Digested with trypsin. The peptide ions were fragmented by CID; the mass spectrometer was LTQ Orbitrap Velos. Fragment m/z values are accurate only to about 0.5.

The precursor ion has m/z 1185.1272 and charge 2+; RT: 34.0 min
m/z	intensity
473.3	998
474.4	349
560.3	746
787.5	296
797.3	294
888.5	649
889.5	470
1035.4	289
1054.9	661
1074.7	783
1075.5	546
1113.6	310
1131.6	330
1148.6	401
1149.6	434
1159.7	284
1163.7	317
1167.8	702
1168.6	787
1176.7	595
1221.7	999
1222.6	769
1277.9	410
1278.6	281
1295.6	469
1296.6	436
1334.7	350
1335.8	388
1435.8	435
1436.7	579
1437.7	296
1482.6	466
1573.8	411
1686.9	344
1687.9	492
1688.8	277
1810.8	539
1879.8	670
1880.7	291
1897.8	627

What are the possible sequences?
#1 FNGGGHINHTIFWTNLSPK(tmt) [0.99]

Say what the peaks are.
473.3 y2, 474.4 y2 isotope, 560.3 y3, 787.5 y5, 797.3 b8, 888.5 y6, 889.5 y6 isotope, 1035.4 b10, 1074.7 y7, 1075.5 y7 isotope, 1148.6 b11, 1221.7 y8, 1222.6 y8 isotope, 1278.6 b12-NH3, 1295.6 b12, 1296.6 b12 isotope, 1334.7 y9, 1435.8 y10, 1686.9 y12

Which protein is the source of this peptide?
Superoxide dismutase [Mn], mitochondrial (Sod2, P09671), residues 90 to 108.

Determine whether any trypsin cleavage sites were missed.
None present.

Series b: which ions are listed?
b8, b10, b11 and b12.

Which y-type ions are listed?
y2, y3, y5, y6, y7, y8, y9, y10 and y12.